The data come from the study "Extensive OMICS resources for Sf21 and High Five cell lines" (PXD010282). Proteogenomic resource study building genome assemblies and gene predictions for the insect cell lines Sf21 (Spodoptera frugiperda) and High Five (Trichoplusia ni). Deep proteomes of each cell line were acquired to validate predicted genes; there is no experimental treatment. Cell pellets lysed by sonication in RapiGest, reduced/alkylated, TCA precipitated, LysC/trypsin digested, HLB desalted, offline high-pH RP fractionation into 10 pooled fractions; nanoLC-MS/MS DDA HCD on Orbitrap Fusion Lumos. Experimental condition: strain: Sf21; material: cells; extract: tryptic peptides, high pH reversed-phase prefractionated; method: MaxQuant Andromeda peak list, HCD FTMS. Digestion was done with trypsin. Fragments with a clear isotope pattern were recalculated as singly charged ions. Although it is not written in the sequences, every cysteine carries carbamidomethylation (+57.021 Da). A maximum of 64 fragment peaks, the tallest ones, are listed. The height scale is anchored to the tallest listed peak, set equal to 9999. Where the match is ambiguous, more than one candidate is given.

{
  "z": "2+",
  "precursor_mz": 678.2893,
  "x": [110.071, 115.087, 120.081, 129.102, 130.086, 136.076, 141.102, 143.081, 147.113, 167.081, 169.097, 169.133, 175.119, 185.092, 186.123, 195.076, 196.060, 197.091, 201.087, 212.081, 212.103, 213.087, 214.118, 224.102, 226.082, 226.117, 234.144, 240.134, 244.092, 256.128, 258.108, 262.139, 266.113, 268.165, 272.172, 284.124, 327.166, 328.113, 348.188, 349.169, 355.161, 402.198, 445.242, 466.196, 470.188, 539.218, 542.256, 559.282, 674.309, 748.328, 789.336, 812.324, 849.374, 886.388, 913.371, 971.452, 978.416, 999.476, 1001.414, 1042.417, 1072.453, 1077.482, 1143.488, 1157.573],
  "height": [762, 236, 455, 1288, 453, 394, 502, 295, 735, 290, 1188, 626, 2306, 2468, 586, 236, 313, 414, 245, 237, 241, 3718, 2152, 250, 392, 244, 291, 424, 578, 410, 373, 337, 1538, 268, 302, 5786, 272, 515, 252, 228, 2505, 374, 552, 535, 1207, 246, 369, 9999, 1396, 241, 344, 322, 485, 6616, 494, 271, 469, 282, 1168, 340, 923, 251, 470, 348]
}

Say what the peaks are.
559.282 y5+, 886.388 y8+, 284.124 b3+, 213.087 b2+, 355.161 b4+, 185.092 a2+, 175.119 y1+, 266.113 b3-H2O+, 674.309 y6+, 470.188 b5+, 169.097 PA internal, 1001.414 y9+, 1072.453 y10+, 328.113 DPD internal, 141.102 PA-CO internal, 1143.488 y11+, 240.134 PAA internal, 256.128 a3+, 258.108 AAD internal, 542.256 y5-NH3+, 789.336 y7+, 143.081 AA internal, 327.166 a4+, 115.087 AA-CO internal, 195.076 b2-H2O+

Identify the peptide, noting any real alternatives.
DPAADPDDPATDR
Match confidence: very strong, 99%

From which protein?
Actin-binding LIM protein 2 isoform X1 (LOC118270612, A0A9R0DVZ7, Spodoptera frugiperda), residues 339 to 351; the same sequence is also encoded elsewhere (other genes: 1).

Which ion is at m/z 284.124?
The ion b3+ accounts for m/z 284.124: the first 3 residues (DPA), charge 1+.

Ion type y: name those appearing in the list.
y1, y5, y6, y7, y8, y9, y10 and y11.

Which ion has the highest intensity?
m/z 559.282 is labelled y5+, which refers to the last 5 residues (PATDR), charge 1+.